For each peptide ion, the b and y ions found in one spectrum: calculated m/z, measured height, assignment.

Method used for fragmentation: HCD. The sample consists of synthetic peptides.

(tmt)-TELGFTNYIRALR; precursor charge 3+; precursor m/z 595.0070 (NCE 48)
175.119 85 y1
288.203 10 y2
314.716 1 y5++
331.218 27 b1
359.240 25 y3
396.248 3 y6++
453.269 2 y7++
460.260 100 b2
503.793 3 y8++
515.341 2 y4
573.345 35 b3
577.327 2 y9++
605.838 2 y10++
630.366 86 b4
662.380 4 y11++
712.890 2 b10++
726.902 2 y12++
777.434 17 b5
791.489 1 y6
878.482 4 b6
992.525 5 b7
1155.588 1 b8

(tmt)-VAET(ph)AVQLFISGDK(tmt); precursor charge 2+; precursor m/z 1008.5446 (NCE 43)
329.239 67 b1
376.276 100 y1
400.276 45 b2
491.303 8 y2
529.318 31 b3
548.324 18 y3
635.356 41 y4
748.440 17 y5
895.509 15 y6
1008.593 17 y7
1136.651 6 y8

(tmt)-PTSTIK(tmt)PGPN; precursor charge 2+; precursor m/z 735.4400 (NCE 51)
133.061 11 y1
230.114 89 y2
287.135 43 y3
327.223 5 b1
384.188 25 y4
428.271 42 b2
515.303 78 b3
543.850 6 b6++
616.350 100 b4
729.434 23 b5
741.446 7 y5

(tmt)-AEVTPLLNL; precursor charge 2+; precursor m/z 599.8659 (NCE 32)
132.102 4 y1
246.145 33 y2
301.207 4 b1
359.229 6 y3
430.250 8 b2
529.318 24 b3
569.366 4 y5
630.366 94 b4
727.419 3 b5
840.503 100 b6
953.587 30 b7
1067.630 1 b8

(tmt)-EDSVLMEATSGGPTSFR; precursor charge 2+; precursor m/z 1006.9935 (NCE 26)
175.119 23 y1
359.213 31 b1
474.240 100 b2
561.272 46 b3
660.340 62 b4
664.341 8 y6
721.363 15 y7
773.424 62 b5
808.395 15 y8
904.465 31 b6
909.442 15 y9
980.480 38 y10
1033.507 38 b7
1104.544 23 b8
1109.522 23 y11
1205.592 8 b9
1240.563 38 y12
1353.647 38 y13
1406.667 8 b12
1452.715 8 y14
1539.747 38 y15
1654.774 15 y16

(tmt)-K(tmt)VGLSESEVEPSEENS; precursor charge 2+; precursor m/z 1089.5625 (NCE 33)
220.093 9 y2
349.135 4 y3
478.178 3 y4
565.210 2 y5
587.428 26 b1
644.879 79 b8++
662.263 81 y6
686.497 14 b2
694.414 51 b9++
743.518 5 b3
758.935 100 b10++
791.305 6 y7
807.461 10 b11++
850.977 7 b12++
856.602 9 b4
915.498 10 b13++
943.634 4 b5
980.020 11 b14++
1037.041 6 b15++
1072.677 8 b6
1159.709 5 b7
1288.751 21 b8
1387.820 20 b9
1516.862 32 b10